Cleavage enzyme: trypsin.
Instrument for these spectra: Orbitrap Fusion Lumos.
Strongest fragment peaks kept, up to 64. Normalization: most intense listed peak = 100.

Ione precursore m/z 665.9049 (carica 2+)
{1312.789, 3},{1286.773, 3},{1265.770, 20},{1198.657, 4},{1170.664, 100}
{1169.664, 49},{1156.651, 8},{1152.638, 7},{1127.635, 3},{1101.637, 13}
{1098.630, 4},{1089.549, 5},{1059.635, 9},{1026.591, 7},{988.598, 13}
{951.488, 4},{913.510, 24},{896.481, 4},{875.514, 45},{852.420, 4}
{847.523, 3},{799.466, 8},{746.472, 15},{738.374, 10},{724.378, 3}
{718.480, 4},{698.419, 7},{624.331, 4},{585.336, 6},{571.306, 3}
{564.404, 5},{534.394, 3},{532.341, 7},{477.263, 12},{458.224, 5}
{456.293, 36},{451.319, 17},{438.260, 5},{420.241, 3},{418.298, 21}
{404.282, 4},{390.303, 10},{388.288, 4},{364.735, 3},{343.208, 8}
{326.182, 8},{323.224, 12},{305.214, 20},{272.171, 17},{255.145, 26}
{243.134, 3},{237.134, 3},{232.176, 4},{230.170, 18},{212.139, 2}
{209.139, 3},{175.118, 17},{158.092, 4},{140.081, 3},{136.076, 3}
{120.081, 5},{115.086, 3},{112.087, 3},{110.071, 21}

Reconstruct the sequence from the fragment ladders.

Since the precursor at m/z 665.9049 has charge 2+, its neutral mass is 1329.795 Da.

y series, C-terminal residue first, counted from water plus a proton (19.018):
y1 175.118: +156.100 = R
y2 272.171: +97.053 = P
y3 343.208: +71.037 = A
y4 456.293: +113.085 = L/I
y5 585.336: +129.043 = E
y6 698.419: +113.083 = L/I
y7 799.466: +101.047 = T
y8 913.510: +114.044 = N
Last y -> MH+ (whole peptide): 417.29 = L/I with the terminal +304.21

b ladder as read from the N-terminus, with a proton (1.007) as the base:
b1 418.298: +417.291 = L/I with the terminal +304.21
b2 532.341: +114.043 = N
b4 746.472: +214.131 = possibly L/I + T
b5 875.514: +129.042 = E
b6 988.598: +113.084 = L/I
b7 1059.635: +71.037 = A
Gap from the last b ion to MH+ - H2O: 253.16 = possibly P + R

This spectrum was matched to (tmtpro)-INTIEIAPR, which has a computed mass of 1329.794 Da. Telling L from I takes more than these masses.

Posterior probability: 0.99
Matched peaks: {"y1": 175.118, "y2": 272.171, "y3": 343.208, "y4": 456.293, "y5": 585.336, "y6": 698.419, "y7": 799.466, "y8": 913.510, "b1": 418.298, "b2": 532.341, "b4": 746.472, "b5": 875.514, "b6": 988.598, "b7": 1059.635, "y1-NH3": 158.092, "y2-NH3": 255.145, "y3-NH3": 326.182, "y8-NH3": 896.481, "a1": 390.303, "a4": 718.480, "a5": 847.523, "internal IE": 243.134, "internal NTIE": 458.224, "R-NH3 immonium": 112.087, "cleaved tag": 305.214}